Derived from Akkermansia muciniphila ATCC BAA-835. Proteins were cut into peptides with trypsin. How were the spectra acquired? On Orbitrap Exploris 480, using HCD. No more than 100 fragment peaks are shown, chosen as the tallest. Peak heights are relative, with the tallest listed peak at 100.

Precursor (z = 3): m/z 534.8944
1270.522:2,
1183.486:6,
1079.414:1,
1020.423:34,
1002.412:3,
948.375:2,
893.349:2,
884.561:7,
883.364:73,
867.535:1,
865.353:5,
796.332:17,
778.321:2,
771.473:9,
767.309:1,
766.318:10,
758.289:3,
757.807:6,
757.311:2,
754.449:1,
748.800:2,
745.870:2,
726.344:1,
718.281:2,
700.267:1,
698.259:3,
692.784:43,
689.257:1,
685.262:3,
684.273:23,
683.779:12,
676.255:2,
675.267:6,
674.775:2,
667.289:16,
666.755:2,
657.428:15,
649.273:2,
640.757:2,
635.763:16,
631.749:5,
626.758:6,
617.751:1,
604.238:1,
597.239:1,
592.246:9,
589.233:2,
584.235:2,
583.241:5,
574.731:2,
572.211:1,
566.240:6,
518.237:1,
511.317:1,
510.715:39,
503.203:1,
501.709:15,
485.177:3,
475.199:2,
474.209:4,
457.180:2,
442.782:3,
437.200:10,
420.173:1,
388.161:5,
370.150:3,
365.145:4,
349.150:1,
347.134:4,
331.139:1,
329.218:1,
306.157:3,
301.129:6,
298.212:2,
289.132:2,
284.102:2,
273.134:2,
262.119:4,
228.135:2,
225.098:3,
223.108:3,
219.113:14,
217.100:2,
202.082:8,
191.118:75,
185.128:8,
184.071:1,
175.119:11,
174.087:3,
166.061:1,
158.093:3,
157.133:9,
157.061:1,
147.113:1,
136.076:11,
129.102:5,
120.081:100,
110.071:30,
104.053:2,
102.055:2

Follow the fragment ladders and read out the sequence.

From precursor m/z 534.8944 and charge 3+, the neutral mass comes to 1601.661 Da.

We read the y series from the C-terminus, starting from water plus a proton (19.018):
y1 175.119: +156.101 = R
y2 306.157: +131.038 = M
y3 437.200: +131.043 = M
y4 566.240: +129.040 = E
y5 667.289: +101.049 = T
y6 796.332: +129.043 = E
y7 883.364: +87.032 = S
y8 1020.423: +137.059 = H
y9 1183.486: +163.063 = Y
y10 1270.522: +87.036 = S
Delta (MH+ - last y): 332.15 = an unread stretch

These steps get as far as <332.15>SYHSETEMMR, leaving the gaps open.

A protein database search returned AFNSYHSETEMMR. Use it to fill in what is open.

332.15 = AFN (calculated 332.148)
Total: 1601.660 Da calculated, 1601.661 Da from the precursor.

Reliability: 99%
Matched peaks:
y1	175.119
y2	306.157
y3	437.200
y4	566.240
y5	667.289
y6	796.332
y7	883.364
y8	1020.423
y8^2	510.715
y9	1183.486
y9^2	592.246
y10	1270.522
y10^2	635.763
y11^2	692.784
y12^2	766.318
b2	219.113
y1-NH3	158.093
y2-NH3	289.132
y3-NH3	420.173
y6-H2O	778.321
y7-H2O	865.353
y8-H2O	1002.412
y8-H2O^2	501.709
y10-H2O^2	626.758
y11-H2O^2	683.779
y11-NH3^2	684.273
y12-H2O^2	757.311
y12-NH3^2	757.807
b10-H2O^2	574.731
a2	191.118
internal NS-CO	174.087
internal NS-H2O	184.071
internal NS	202.082
internal HS	225.098
internal FN	262.119
internal YH-CO	273.134
internal YH	301.129
internal FNS-H2O	331.139
internal NSY-H2O	347.134
internal FNS	349.150
internal NSY	365.145
internal SYH-H2O	370.150
internal SYH	388.161
Imm-E	102.055
Imm-M	104.053
Imm-H	110.071
Imm-F	120.081
Imm-Y	136.076
Probable co-eluting peptide: ALLNPATLKK (2+, m/z 534.84): y1 147.113, b2 185.128, b3 298.212, y6 657.428, y7 771.473, y8 884.561